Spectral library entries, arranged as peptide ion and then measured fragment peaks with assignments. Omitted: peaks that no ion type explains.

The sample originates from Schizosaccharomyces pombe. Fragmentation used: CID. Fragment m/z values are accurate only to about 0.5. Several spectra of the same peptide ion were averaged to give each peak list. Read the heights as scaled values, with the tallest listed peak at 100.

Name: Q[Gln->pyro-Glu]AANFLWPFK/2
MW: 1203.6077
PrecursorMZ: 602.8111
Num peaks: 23
294.20 3 y2
368.10 5 b4
373.30 5 y3-H2O
391.20 99 y3
392.30 4 y3 isotope
511.70 2 y8 2+
515.20 73 b5
516.30 5 b5 isotope
559.30 21 y4-H2O
560.40 5 y4-H2O isotope
577.30 73 y4
578.30 3 y4 isotope
628.20 56 b6
629.20 7 b6 isotope
690.40 30 y5
691.60 3 y5 isotope
786.30 3 a7
797.20 11 b7-NH3
814.20 100 b7
815.30 12 b7 isotope
837.50 12 y6
838.50 1 y6 isotope
1041.50 2 b9-NH3
Conf.: 99%

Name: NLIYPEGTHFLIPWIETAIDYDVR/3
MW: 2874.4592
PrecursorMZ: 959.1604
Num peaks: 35
274.20 6 y2
341.20 8 b3
552.30 10 y4
667.30 24 y5
700.00 11 b12 2+
730.50 15 b6 or y12-H2O 2+
739.30 100 y12 2+
780.50 41 y6
781.40 10 y6 isotope
795.80 8 y13 2+
841.40 9 b14 2+
851.40 17 y7
898.00 30 b15 2+
926.40 9 y15 2+
1013.20 23 b17 2+
1039.90 22 b18-H2O 2+ or b18-NH3 2+
1048.80 44 b18 2+
1081.60 20 y9
1082.60 8 y9 isotope
1096.50 8 b19-H2O 2+ or b19-NH3 2+
1105.50 35 b19 2+
1162.90 17 b20 2+
1172.60 6 b10
1186.70 34 y20 2+
1194.60 9 y10
1244.30 11 b21 2+
1268.40 44 y21 2+
1285.60 11 b11
1301.60 16 b22 2+
1324.80 23 y22 2+
1351.20 11 b23 2+
1398.60 86 b12
1399.70 31 b12 isotope
1477.70 31 y12
1478.60 16 y12 isotope
Conf.: 99%

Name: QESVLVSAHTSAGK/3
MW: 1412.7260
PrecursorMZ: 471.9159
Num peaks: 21
300.90 12 y6 2+
336.40 7 y7 2+
379.80 48 y8 2+
426.30 6 b4-H2O
427.20 16 b4-NH3
428.30 5 b4-NH3 isotope
429.40 29 y9 2+ or y13 3+
466.20 100 parent-H2O 3+
485.90 72 y10 2+
535.50 7 y11 2+
539.40 13 b5-H2O
540.30 15 b5-NH3
578.80 22 y12 2+
583.40 5 y6-NH3
600.40 12 y6
601.30 5 y6 isotope
625.50 10 b13-H2O 2+
638.40 8 b6-H2O
639.40 9 b6-NH3
671.50 5 y7
758.40 13 y8
Conf.: 99%

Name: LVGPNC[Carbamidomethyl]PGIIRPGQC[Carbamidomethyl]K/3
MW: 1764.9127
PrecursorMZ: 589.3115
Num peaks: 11
185.20 2 a2
213.10 2 b2
499.80 10 y13 3+
518.80 87 y14 3+
551.70 8 y15 3+
555.10 9 y10-NH3 2+
563.50 9 y10 2+
643.50 4 y11 2+
700.60 5 y12 2+
748.80 9 y13 2+
777.60 100 y14 2+
Conf.: 99%

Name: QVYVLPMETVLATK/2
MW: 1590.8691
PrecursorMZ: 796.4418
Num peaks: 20
373.10 4 b3-H2O
391.30 2 b3
432.30 2 y4
472.10 8 b4-H2O
473.00 13 b4-NH3
490.20 3 b4
551.60 3 y10 2+
585.30 10 b5-H2O
603.40 5 b5
971.60 3 y9-H2O
989.40 100 y9
990.50 23 y9 isotope
1102.40 30 y10
1103.60 7 y10 isotope
1142.50 1 b10-H2O
1201.50 9 y11
1202.50 3 y11 isotope
1326.70 1 b12-H2O
1364.60 17 y12
1365.70 5 y12 isotope
Conf.: 99%